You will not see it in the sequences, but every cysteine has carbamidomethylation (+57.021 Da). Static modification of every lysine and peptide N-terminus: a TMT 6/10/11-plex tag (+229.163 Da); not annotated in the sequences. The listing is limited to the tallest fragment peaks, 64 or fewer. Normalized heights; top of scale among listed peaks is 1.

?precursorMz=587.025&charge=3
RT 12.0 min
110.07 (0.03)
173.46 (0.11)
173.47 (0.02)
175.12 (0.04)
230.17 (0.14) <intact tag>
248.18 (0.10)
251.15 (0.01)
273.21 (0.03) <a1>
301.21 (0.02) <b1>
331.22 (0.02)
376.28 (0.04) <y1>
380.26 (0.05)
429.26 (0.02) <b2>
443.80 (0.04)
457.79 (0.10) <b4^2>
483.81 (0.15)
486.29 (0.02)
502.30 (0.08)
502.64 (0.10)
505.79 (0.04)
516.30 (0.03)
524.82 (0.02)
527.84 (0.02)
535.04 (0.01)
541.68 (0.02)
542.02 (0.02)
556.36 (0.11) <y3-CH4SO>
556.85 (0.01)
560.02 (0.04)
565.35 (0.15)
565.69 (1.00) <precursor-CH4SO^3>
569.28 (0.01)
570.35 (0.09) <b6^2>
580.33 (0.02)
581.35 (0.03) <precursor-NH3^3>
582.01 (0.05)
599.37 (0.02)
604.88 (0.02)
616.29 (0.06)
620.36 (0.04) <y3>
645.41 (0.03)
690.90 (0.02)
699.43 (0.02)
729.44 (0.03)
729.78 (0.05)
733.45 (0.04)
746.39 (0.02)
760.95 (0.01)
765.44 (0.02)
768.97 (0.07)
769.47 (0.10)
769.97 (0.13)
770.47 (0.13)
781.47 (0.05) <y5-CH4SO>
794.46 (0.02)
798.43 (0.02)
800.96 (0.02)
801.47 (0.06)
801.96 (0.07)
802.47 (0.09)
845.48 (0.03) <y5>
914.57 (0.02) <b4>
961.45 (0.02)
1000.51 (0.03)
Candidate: AQQKPQPM(ox)K
Estimated confidence: fairly confident
Runners-up: none close
Mods: oxidation on M8
Chemical formula: C69[13C]12H138N17[15N]3O20S
Calculated monoisotopic mass: 1758.0431 Da
Bond coverage: 5 of 8
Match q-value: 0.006
Protein: Outer dynein arm-docking complex subunit 4 (ODAD4, Q96NG3)
Neutral mass: 1758.053 Da
Order taken from the database: Q3-K4, P5-Q6, P7-M8

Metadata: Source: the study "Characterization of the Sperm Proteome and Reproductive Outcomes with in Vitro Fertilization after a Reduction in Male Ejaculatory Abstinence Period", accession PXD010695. Source species: Homo sapiens. Recorded for this sample: material: sperm from semen; clinical group: normal. For digestion, trypsin was used. Acquisition details: instrument Orbitrap Fusion, fragmentation HCD.